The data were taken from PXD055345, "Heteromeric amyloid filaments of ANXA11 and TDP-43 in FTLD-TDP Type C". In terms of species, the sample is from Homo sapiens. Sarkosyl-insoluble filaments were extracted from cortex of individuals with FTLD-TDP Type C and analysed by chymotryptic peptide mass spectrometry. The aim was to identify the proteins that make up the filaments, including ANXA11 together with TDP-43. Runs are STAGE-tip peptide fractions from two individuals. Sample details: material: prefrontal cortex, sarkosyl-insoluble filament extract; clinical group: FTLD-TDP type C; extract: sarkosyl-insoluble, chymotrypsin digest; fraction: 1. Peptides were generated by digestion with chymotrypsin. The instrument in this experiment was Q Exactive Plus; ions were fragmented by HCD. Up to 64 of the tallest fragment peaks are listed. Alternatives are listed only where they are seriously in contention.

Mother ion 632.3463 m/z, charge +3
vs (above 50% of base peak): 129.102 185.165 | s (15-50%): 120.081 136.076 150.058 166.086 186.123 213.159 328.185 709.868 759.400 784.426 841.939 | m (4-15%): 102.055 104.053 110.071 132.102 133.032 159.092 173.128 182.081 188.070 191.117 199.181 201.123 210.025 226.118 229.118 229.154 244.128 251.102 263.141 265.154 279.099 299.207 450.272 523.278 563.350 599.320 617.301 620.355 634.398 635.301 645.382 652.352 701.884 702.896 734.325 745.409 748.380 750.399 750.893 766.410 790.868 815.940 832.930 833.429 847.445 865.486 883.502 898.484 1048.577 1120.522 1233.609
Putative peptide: VLDYDKIGKNDAIGKVF 0.99
Modified residues: none
Molecular formula: C87H139N21O26
Precursor error: -1.6 ppm
Explained intensity: 57%
Bonds covered: 11 of 16
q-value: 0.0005
Source protein: Synaptotagmin-1 (SYT1, P21579)
Location: 362-378
Annotation: imm(F) 120.081, imm(Y) 136.076, y_1+ 166.086, a_2+ 185.165, int. GK 186.123, int. LD-CO 201.123, b_2+ 213.159, int. LD 229.118, int. DK 244.128, int. DY-CO 251.102, y_2+ 265.154, int. DY 279.099, int. KIG 299.207, b_3+ 328.185, y_4+ 450.272, y_5+ 563.350, y_16+++ 599.320, y_6+ 634.398, y_12++ 645.382, y_13++ 702.896, y_14++ 784.426, b_15++ 815.940, y_15-H2O++ 832.930, y_15-NH3++ 833.429, y_15++ 841.939, b_7+ 847.445, b_16++ 865.486, y_16++ 898.484, y_10+ 1048.577